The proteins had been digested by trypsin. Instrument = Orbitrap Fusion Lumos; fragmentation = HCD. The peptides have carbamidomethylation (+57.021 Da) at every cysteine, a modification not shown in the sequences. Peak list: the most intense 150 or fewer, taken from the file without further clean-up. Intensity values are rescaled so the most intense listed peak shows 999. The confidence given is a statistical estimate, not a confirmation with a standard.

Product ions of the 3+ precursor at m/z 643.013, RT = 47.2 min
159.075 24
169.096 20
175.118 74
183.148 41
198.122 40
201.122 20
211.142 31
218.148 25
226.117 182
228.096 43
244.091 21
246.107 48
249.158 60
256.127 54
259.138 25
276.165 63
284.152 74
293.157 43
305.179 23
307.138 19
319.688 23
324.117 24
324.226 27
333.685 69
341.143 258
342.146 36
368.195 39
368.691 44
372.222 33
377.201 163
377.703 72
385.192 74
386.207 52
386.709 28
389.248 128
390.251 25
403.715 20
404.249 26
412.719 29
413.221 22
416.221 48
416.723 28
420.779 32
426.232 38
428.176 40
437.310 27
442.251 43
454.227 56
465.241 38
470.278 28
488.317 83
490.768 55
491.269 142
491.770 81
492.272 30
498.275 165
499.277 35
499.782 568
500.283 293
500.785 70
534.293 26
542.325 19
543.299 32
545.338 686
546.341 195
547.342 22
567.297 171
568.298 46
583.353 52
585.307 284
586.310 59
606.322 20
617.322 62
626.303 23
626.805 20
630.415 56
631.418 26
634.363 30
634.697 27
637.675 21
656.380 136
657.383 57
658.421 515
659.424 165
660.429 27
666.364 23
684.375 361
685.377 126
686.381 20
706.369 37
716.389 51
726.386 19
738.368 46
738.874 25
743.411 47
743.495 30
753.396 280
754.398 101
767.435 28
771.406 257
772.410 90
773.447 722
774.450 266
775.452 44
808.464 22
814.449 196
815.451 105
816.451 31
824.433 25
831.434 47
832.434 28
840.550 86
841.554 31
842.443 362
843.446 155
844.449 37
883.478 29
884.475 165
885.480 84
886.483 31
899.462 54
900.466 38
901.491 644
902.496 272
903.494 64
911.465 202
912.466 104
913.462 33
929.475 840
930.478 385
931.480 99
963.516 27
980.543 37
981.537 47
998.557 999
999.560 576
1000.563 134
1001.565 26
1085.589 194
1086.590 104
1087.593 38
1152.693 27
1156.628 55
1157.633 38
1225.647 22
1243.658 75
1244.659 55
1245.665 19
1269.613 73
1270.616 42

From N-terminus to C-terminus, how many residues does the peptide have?
Length: 18 residues.

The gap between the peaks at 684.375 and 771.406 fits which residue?
The match is serine (S): gap 87.031, residue mass 87.032.

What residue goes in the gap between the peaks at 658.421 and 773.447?
Delta = 115.026; match: aspartate (D) (residue mass 115.027).

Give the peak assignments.
175.12  y1 +R
276.17  y2 +T
389.25  y3 +L
488.32  y4 +V
545.34  y5 +G
658.42  y6 +I
773.45  y7 +D
998.56  y9 +PQ
499.78  y9(2+)
1085.59  y10 +S
543.30  y10(2+)
1156.63  y11 +A
1243.66  y12 +S
385.19  b3 +RNN
498.28  b4 +L
585.31  b5 +S
293.16  b5(2+)
684.38  b6 +V
771.41  b7 +S
386.21  b7(2+)
842.44  b8 +A
929.48  b9 +S
465.24  b9(2+)
1269.61  b12 +PQD
259.14  y2-17
372.22  y3-17
884.48  y8-17
442.25  y8-18(2+)
980.54  y9-18
981.54  y9-17
491.27  y9-17(2+)
534.29  y10-18(2+)
1225.65  y12-18
567.30  b5-18
284.15  b5-18(2+)
666.36  b6-18
333.69  b6-18(2+)
753.40  b7-18
377.20  b7-18(2+)
824.43  b8-18
412.72  b8-18(2+)
911.47  b9-18
626.30  b12-18(2+)
470.28  a4
656.38  a6
743.41  a7
814.45  a8
159.08  int SA
198.12  int PQ-28
201.12  int LS
226.12  int PQ
228.10  int SAS-18
244.09  int QD
246.11  int SAS
256.13  int ASP
341.14  int PQD
428.18  int SPQD
454.23  int PQDI
342.15  int PQD 13C
377.70  b7-18(2+) 13C
386.71  b7(2+) 13C
390.25  y3 13C
413.22  b8-18(2+) 13C
491.77  y9-17(2+) 13C
492.27  y9-17(2+) 13C2
499.28  b4 13C
500.28  y9(2+) 13C
500.79  y9(2+) 13C2
546.34  y5 13C
547.34  y5 13C2
568.30  b5-18 13C
586.31  b5 13C
626.81  b12-18(2+) 13C
657.38  a6 13C
659.42  y6 13C
660.43  y6 13C2
685.38  b6 13C
686.38  b6 13C2
754.40  b7-18 13C
772.41  b7 13C
774.45  y7 13C
775.45  y7 13C2
815.45  a8 13C
816.45  a8 13C2
843.45  b8 13C
844.45  b8 13C2
885.48  y8-17 13C
886.48  y8-17 13C2
912.47  b9-18 13C
913.46  b9-18 13C2
930.48  b9 13C
931.48  b9 13C2
999.56  y9 13C
1000.56  y9 13C2
1001.57  y9 13C3
1086.59  y10 13C
1087.59  y10 13C2
1157.63  y11 13C
1244.66  y12 13C
1245.67  y12 13C2
1270.62  b12 13C

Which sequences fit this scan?
#1 RNNLSVSASPQDIGVLTR	0.99

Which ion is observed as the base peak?
Ion: y9. m/z: 998.557. Corresponds to the last 9 residues (PQDIGVLTR), charge 1+.

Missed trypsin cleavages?
1 (after R1).